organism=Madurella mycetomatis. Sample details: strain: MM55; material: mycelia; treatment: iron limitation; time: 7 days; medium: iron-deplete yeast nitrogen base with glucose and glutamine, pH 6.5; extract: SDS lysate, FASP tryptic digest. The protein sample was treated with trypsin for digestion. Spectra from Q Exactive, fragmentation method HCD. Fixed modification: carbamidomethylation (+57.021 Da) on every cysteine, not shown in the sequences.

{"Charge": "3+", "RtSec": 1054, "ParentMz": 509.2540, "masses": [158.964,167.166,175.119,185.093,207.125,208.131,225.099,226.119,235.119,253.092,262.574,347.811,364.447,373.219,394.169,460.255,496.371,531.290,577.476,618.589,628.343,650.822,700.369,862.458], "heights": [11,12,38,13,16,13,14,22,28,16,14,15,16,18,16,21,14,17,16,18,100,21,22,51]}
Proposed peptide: VDHSPQPHPASPTR (highly likely)
Modifications: none; Elemental formula: C65H100N22O21; Theoretical neutral mass: 1524.7433 Da; Precursor mass error: -2.1 ppm; Protein: 37S ribosomal protein YMR-31, mitochondrial (MMYC01_208710, A0A175VSK6); Location: 32-45; Organism: Madurella mycetomatis; Neutral mass: 1524.740 Da
Labelled peaks: 175.119 (y1), 185.093 (internal-SP), 207.125 (internal-PH-28), 225.099 (internal-HS), 226.119 (internal-PQ), 235.119 (internal-PH), 253.092 (internal-DH), 373.219 (y3), 460.255 (y4), 531.290 (y5), 628.343 (y6), 862.458 (y8)